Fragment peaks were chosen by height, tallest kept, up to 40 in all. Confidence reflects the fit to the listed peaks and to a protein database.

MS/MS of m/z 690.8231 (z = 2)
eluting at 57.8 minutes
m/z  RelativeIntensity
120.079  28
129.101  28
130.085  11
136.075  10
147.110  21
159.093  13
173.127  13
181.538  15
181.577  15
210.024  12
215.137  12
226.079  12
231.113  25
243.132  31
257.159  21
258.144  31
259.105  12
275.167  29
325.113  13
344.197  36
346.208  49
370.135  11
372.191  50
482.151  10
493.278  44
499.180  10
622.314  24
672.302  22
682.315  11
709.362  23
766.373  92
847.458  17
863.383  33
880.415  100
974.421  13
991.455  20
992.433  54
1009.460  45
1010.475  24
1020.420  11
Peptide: [Gln->pyro-Glu]-QFIENGSEFAQK [0.99]
Formula: C62H89N15O21
Bond coverage: 9 of 11
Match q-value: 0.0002
Source protein: Extracellular glycoprotein lacritin (LACRT, Q9GZZ8)
Organism: Homo sapiens
Precursor neutral mass: 1379.632 Da
Identified fragments: Imm-F = 120.079, y(1)-H2O = 129.101, y(1)-NH3 = 130.085, IE-CO internal = 215.137, a(2) = 231.113, IE internal = 243.132, y(2)-H2O = 257.159, y(2)-NH3 = 258.144, b(2) = 259.105, y(2) = 275.167, a(3) = 344.197, y(3) = 346.208, b(3) = 372.191, y(4) = 493.278, y(5) = 622.314, b(6) = 672.302, p-NH3^2+ = 682.315, y(6) = 709.362, y(7) = 766.373, y(8)-NH3 = 863.383, y(8) = 880.415, y(9)-H2O = 991.455, y(9)-NH3 = 992.433, y(9) = 1009.460

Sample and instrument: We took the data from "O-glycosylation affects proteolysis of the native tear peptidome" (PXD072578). The origin of the sample is Homo sapiens. Experimental condition: material: tear fluid; extract: endogenous peptides (10 kDa filtrate). Sample preparation did not include digestion with a protease. For these measurements the instrument was Orbitrap Eclipse and fragmentation was done by HCD.